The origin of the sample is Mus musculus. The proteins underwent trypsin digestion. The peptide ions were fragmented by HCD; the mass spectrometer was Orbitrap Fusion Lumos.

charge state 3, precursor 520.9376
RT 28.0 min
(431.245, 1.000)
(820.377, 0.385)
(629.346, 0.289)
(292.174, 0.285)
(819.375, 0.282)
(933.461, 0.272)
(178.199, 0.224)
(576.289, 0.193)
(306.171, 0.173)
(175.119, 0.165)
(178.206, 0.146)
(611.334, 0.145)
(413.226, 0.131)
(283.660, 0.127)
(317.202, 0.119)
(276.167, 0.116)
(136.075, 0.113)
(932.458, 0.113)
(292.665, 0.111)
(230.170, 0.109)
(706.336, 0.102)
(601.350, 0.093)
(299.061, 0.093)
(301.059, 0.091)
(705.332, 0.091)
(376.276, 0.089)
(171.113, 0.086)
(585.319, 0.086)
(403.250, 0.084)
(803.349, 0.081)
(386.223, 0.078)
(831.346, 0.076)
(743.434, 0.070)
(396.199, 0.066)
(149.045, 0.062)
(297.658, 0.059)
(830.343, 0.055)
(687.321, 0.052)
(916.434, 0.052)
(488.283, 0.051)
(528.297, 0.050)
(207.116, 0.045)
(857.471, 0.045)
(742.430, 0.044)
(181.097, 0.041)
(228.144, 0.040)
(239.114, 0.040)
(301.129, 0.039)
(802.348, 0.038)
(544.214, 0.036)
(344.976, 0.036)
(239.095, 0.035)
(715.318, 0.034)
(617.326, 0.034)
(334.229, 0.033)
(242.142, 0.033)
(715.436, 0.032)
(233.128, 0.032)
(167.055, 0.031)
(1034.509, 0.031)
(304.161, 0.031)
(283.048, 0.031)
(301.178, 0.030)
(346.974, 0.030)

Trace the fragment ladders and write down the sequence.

Converting the precursor at m/z 520.9376 (3+) to neutral mass gives 1559.791 Da.

The y series is read from the C-terminus and starts from water plus a proton (19.018):
y1 175.119: +156.101 = R
y2 276.167: +101.048 = T
y3 413.226: +137.059 = H
y4 576.289: +163.063 = Y
y5 705.332: +129.043 = E
y6 819.375: +114.043 = N
y7 932.458: +113.083 = L/I
Last y ion to MH+: 628.34 = a gap that this step does not resolve

For the b series, read from the N-terminus and start from a proton (1.007):
b1 317.202: +316.195 = S with the terminal +229.16
b2 431.245: +114.043 = N
b3 528.297: +97.052 = P
b4 629.346: +101.049 = T
b5 742.430: +113.084 = L/I

Matched peptide: (tmt)-SNPTLNEYHTR. Calculated mass: 1559.790 Da. Telling L from I takes more than these masses.

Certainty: 0.99
Peak identities: 175.119 -> y1; 276.167 -> y2; 413.226 -> y3; 207.116 -> y3^2; 576.289 -> y4; 705.332 -> y5; 819.375 -> y6; 932.458 -> y7; 317.202 -> b1; 431.245 -> b2; 528.297 -> b3; 629.346 -> b4; 742.430 -> b5; 396.199 -> y3-17; 687.321 -> y5-18; 802.348 -> y6-17; 611.334 -> b4-18; 403.250 -> a2; 601.350 -> a4; 239.114 -> int. HT; 301.129 -> int. YH; 544.214 -> int. NEYH; 136.075 -> imm(Y); 230.170 -> cleaved tag